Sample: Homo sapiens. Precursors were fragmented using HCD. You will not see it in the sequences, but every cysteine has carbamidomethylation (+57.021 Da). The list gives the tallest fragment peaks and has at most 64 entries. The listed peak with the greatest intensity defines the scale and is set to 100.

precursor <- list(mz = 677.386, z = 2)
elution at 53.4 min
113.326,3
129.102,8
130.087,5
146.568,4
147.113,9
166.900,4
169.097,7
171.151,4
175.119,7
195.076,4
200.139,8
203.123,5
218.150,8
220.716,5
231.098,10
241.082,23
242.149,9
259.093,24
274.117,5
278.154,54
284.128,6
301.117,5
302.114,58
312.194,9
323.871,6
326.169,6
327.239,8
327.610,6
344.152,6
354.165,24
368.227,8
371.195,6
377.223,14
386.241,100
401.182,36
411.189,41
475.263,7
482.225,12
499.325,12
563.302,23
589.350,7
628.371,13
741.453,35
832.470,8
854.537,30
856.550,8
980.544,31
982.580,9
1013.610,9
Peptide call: EELGALLEIPAAK
Confidence in the match: 99%
Modifications: none | Formula: C61H104N14O20 | Calculated monoisotopic mass: 1352.7551 Da | Bonds covered: 8 of 12 | From protein: COP9 signalosome complex subunit 4 (COPS4, Q9BT78) | Species: Homo sapiens | Precursor neutral mass: 1352.757 Da
Peak labels: 129.10 -> y1-H2O | 130.09 -> y1-NH3 | 147.11 -> y1 | 169.10 -> int. PA | 200.14 -> y2-H2O | 218.15 -> y2 | 231.10 -> a2 | 241.08 -> b2-H2O | 242.15 -> int. LGA | 259.09 -> b2 | 354.17 -> b3-H2O | 371.20 -> int. ELGA | 386.24 -> y4 | 411.19 -> b4-H2O | 482.23 -> b5-H2O | 499.33 -> y5 | 628.37 -> y6 | 741.45 -> y7 | 854.54 -> y8